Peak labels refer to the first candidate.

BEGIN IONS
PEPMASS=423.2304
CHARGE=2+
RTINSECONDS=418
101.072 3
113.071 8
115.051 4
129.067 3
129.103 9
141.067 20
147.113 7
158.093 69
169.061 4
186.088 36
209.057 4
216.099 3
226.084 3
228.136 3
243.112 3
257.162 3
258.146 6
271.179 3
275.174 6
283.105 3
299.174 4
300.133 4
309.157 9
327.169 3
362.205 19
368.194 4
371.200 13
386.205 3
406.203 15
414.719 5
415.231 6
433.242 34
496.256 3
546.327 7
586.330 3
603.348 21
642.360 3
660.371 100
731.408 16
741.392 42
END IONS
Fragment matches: 101.07: immonium Q; 115.05: internal-GG; 129.07: internal-AG; 129.10: y1-H2O; 147.11: y1; 158.09: a2; 169.06: b2-NH3; 186.09: b2; 216.10: internal-SQ; 226.08: b3-NH3; 228.14: internal-GGI; 243.11: b3; 257.16: y2-H2O; 258.15: y2-NH3; 275.17: y2; 283.11: b4-NH3; 299.17: internal-AGGI; 300.13: b4; 362.21: y3; 414.72: precursor-NH3++; 415.23: y4-H2O; 433.24: y4; 546.33: y5; 603.35: y6; 642.36: y7-H2O; 660.37: y7; 731.41: y8
Candidate: NAGGIASQK
P(correct): 99%
PTMs: none | Error: +7.0 ppm | Bonds covered: 8 of 8 | Peptide ends: one end was not made by the enzyme | Residues whose order the peaks leave open: none

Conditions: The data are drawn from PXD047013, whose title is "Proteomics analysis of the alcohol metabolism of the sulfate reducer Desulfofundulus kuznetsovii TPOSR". The sample was taken from Desulfofundulus sp. TPOSR. Enzyme used for proteolysis: trypsin. Instrument: Orbitrap Exploris 480, HCD.